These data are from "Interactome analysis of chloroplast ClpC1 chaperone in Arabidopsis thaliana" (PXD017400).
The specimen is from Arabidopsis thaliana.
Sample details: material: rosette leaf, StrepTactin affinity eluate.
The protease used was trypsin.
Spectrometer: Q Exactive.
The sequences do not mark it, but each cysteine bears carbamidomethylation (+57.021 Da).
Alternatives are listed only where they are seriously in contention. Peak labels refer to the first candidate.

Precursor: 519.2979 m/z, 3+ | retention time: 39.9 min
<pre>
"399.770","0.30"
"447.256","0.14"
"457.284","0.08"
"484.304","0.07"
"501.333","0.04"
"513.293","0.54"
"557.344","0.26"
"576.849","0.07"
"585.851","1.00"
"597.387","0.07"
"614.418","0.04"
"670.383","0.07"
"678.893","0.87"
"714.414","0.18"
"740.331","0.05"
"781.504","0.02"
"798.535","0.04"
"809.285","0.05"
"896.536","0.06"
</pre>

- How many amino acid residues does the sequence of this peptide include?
  A total of 14 residues.

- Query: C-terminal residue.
  R = arginine.

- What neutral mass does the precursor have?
  Multiplying (m/z − 1.00728) by 3 gives a neutral mass of 1554.872 Da.

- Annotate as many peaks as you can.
  y4 = 501.333 | y5 +I = 614.418 | y7 +AL = 798.535 | y7²⁺ = 399.770 | y8²⁺ +D = 457.284 | y10²⁺ +SL = 557.344 | y11²⁺ +G = 585.851 | y12²⁺ +W = 678.893 | y13²⁺ +A = 714.414 | y4-NH3 = 484.304 | y5-NH3 = 597.387 | y7-NH3 = 781.504 | y8-NH3 = 896.536 | y11-H2O²⁺ = 576.849 | y12-NH3²⁺ = 670.383 | b7-H2O = 740.331 | prec-H2O³⁺ = 513.293

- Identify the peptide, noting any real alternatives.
  QAWGSLDALIGRLR, probability 0.99